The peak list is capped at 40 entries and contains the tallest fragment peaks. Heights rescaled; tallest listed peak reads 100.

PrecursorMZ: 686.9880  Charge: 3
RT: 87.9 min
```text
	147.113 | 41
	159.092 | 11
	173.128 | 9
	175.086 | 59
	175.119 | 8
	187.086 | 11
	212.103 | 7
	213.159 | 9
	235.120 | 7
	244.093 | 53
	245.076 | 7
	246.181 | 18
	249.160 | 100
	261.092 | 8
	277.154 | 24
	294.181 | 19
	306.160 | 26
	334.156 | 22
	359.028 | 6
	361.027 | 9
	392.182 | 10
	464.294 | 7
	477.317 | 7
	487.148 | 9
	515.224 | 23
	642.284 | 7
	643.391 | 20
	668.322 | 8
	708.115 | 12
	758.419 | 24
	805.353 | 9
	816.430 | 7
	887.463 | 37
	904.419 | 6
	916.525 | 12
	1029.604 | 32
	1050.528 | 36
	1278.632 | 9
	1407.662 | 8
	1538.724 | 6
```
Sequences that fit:
* YLDQMEDLYEDFHIVK selected as M+1	90%
Bond coverage: 11 of 15 | Precursor neutral mass: 2057.942 Da (M+1 peak)
Identified fragments:
m/z 147.11: y1
m/z 213.16: int. IV
m/z 244.09: int. DQ
m/z 245.08: int. ED
m/z 246.18: y2
m/z 249.16: a2
m/z 261.09: int. ME
m/z 277.15: b2
m/z 392.18: b3
m/z 643.39: y5
m/z 758.42: y6
m/z 887.46: y7
m/z 1050.53: y8
m/z 1278.63: y10
m/z 1407.66: y11
m/z 1538.72: y12

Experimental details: Organism: Homo sapiens. Conditions of this sample: strain: primary adipose-derived stem cells; medium: StemPro E8 serum- and albumin-free medium; time: 24 h preconditioning; method: nanoUPLC C18 reversed phase, Q Exactive Plus, positive mode, label-free. Digestion: trypsin. The peptide ions were fragmented by HCD.